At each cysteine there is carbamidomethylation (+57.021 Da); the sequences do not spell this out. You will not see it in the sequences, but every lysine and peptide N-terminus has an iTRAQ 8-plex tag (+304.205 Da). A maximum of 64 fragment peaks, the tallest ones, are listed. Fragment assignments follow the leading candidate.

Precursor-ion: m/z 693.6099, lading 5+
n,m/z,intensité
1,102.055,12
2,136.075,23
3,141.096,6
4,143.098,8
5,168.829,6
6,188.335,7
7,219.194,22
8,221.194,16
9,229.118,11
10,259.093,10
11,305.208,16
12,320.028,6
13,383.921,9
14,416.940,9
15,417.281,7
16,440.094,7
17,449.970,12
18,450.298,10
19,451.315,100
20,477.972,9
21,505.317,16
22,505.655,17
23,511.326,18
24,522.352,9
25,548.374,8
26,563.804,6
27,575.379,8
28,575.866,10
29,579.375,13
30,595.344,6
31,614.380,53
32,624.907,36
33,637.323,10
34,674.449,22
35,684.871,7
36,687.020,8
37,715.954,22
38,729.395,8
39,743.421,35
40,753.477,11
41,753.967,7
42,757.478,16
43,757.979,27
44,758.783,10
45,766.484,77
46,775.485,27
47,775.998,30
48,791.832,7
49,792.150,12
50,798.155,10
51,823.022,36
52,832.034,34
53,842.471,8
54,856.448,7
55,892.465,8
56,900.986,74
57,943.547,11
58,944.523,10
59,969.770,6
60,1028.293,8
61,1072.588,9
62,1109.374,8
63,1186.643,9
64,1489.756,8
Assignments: 102.055 [immonium E], 136.075 [immonium Y], 229.118 [int(EV)], 417.281 [b2-17^2+], 451.315 [y1], 575.379 [b5^2+], 614.380 [y2], 624.907 [b6^2+], 674.449 [b7^2+], 715.954 [b8-18^2+], 743.421 [y3], 766.484 [b9-18^2+], 775.485 [b9^2+], 823.022 [b10-18^2+], 832.034 [b10^2+], 892.465 [y13-17^2+], 900.986 [y13^2+], 943.547 [y5], 1072.588 [y6], 1489.756 [y10]
Hits: {"LKLGEVVTTIPTIGFNVETVEYK picked at isotope +1": "98%"}
Calculated monoisotopic mass: 3462.0153 Da; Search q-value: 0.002; Protein match: ADP-ribosylation factor (Arf1, B7FR50); Protein positions: 37-59; Taxon: Phaeodactylum tricornutum; Measured neutral mass: 3463.013 Da (M+1 peak)

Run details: The sample analysed here came from Phaeodactylum tricornutum. Cleaved with trypsin. The measurements were made on LTQ Orbitrap Velos.